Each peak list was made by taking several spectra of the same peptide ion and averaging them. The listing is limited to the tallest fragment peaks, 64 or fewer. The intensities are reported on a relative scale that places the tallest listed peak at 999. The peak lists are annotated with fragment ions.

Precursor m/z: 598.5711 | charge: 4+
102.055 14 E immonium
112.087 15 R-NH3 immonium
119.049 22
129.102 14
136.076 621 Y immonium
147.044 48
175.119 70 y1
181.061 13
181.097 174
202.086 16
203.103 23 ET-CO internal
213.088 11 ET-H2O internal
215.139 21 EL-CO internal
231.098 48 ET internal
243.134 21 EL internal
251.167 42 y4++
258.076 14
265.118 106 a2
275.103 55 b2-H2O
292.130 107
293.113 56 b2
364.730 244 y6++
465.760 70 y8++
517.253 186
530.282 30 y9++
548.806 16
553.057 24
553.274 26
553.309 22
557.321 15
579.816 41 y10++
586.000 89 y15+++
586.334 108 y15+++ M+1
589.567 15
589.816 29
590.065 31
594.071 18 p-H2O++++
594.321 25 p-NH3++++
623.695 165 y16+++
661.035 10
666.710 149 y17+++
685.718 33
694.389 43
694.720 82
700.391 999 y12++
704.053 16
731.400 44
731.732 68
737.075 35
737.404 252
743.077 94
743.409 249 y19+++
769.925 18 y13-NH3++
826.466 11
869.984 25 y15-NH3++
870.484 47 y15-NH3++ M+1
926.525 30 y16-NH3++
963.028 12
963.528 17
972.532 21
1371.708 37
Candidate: YETELSLRQLVESDINGLRR
Estimated confidence: 0.99
Modified residues: none | Calculated monoisotopic mass: 2390.2554 Da | Intensity explained: 69% | Bonds covered: 12 of 19 | Species: Homo sapiens | Residues the ladder does not order: S6-R8, Q9-L10, S13-D14, I15-N16, G17-R19

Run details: The sample was sourced from Homo sapiens. Frag. method: HCD.